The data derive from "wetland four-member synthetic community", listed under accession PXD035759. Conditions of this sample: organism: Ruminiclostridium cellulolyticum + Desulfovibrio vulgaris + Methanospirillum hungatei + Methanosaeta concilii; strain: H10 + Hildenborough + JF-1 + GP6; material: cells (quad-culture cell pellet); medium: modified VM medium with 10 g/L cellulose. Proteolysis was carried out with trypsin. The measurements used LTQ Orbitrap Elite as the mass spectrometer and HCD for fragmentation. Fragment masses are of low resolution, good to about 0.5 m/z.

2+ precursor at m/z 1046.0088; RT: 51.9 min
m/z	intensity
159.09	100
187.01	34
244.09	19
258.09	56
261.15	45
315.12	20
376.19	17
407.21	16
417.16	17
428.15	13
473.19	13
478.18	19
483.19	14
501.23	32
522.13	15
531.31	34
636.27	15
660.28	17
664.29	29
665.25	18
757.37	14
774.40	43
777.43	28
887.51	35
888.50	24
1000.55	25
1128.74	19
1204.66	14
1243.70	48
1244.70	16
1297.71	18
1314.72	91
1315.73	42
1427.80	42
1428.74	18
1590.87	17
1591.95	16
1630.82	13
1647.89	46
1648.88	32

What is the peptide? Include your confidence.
{"DAAWGYIADQILNENGVKN": "99%"}

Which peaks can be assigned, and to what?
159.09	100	unassigned
187.01	34	b2
244.09	19	y2-17
258.09	56	b3
261.15	45	y2
315.12	20	unassigned
376.19	17	unassigned
407.21	16	unassigned
417.16	17	y4
428.15	13	unassigned
473.19	13	a5
478.18	19	unassigned
483.19	14	b5-18
501.23	32	b5
522.13	15	unassigned
531.31	34	y5
636.27	15	a6
660.28	17	y6
664.29	29	b6
665.25	18	unassigned
757.37	14	y7-17
774.40	43	y7
777.43	28	b7
887.51	35	y8
888.50	24	y8 isotope
1000.55	25	y9
1128.74	19	y10
1204.66	14	b11
1243.70	48	y11
1244.70	16	y11 isotope
1297.71	18	y12-17
1314.72	91	y12
1315.73	42	y12 isotope
1427.80	42	y13
1428.74	18	y13 isotope
1590.87	17	y14
1591.95	16	y14 isotope
1630.82	13	y15-17
1647.89	46	y15
1648.88	32	y15 isotope

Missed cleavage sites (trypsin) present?
Missed after K18; count 1.

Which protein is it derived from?
Extracellular solute-binding protein family 1 (Ccel_2112, B8I424, Ruminiclostridium cellulolyticum), residues 339 to 357.

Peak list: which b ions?
b2, b3, b5, b6, b7 and b11.

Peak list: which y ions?
y2, y4, y5, y6, y7, y8, y9, y10, y11, y12, y13, y14 and y15.